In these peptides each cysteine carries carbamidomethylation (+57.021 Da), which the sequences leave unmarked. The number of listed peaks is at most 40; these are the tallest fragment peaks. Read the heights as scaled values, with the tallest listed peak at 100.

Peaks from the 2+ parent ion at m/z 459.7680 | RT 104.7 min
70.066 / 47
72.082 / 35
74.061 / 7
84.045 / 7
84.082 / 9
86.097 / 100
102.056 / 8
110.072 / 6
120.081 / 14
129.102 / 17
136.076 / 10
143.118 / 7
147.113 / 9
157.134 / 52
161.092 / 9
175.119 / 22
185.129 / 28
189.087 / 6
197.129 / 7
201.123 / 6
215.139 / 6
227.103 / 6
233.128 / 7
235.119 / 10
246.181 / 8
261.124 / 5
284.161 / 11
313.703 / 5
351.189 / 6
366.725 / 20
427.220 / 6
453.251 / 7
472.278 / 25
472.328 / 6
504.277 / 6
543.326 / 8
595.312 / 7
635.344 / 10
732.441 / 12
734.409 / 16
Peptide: ALVYPEVK - 99%
Modified residues: none
Formula: C44H71N9O12
Matched intensity: 67%
Backbone bonds with an ion: 5 of 7
Observed mass: 917.521 Da
Specificity: one end was not made by the enzyme
Order not fixed by the main ion series: A1-L2, P5-E6
What each peak is: 70.066: Imm-P; 72.082: Imm-V; 84.045: Imm-E-H2O; 84.082: Imm-K-NH3; 86.097: Imm-L/I; 102.056: Imm-E; 129.102: y(1)-H2O+; 136.076: Imm-Y; 147.113: y(1)+; 157.134: a(2)+; 185.129: b(2)+; 227.103: int PE; 233.128: int YP-CO; 246.181: y(2)+; 261.124: int YP; 472.278: y(4)+; 635.344: y(5)+; 734.409: y(6)+

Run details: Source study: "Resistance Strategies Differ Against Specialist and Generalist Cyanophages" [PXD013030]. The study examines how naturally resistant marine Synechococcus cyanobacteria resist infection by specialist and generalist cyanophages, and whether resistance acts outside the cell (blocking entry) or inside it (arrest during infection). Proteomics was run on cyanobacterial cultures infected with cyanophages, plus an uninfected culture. Sample conditions: organism: Synechococcus; treatment: cyanophage infection. The digest was prepared with trypsin. Instrument = Q Exactive; fragmentation = HCD.